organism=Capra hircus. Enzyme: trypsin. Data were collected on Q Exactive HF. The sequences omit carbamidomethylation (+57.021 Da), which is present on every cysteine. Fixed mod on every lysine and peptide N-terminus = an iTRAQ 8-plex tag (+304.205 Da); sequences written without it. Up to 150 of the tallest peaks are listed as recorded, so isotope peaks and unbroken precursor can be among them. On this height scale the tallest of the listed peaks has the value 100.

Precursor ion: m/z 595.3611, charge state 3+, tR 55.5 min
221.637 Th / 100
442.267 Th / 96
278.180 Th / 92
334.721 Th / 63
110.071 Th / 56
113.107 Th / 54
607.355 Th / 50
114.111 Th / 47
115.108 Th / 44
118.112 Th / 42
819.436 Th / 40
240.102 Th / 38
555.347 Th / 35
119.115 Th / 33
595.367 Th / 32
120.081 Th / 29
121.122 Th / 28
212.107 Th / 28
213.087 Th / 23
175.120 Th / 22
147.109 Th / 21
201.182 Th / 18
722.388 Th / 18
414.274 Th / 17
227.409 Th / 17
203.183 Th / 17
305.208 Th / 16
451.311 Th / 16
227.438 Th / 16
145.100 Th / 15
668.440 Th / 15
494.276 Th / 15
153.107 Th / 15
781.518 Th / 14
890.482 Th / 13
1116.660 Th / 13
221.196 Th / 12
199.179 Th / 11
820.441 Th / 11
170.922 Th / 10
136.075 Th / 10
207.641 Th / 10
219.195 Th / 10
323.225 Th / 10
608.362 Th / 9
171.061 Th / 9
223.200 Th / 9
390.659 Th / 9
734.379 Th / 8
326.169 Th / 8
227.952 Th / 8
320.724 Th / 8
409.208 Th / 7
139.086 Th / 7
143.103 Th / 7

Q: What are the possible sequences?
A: HLLLLAPDLTFAR
Conf.: high, 99%

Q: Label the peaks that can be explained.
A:
imm. H	110.071
reporter	113.107
reporter	114.111
reporter	115.108
reporter	118.112
reporter	119.115
reporter	121.122
y1	175.120
int(PD)	213.087
b1^2	221.637
b2^2	278.180
int(PDL)	326.169
b3^2	334.721
a1	414.274
b1	442.267
y4	494.276
b2	555.347
y5	607.355
y5 M+1	608.362
b3	668.440
y6	722.388
b4	781.518
y7	819.436
y7 M+1	820.441
y8	890.482
y10	1116.660

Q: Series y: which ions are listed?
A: y1, y4, y5, y6, y7, y8 and y10.

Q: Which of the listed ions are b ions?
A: b1, b2, b3 and b4.

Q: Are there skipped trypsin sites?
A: No.

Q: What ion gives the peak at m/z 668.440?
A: The ion observed at m/z 668.440 is b3. It represents the first 3 residues (HLL), charge 1+.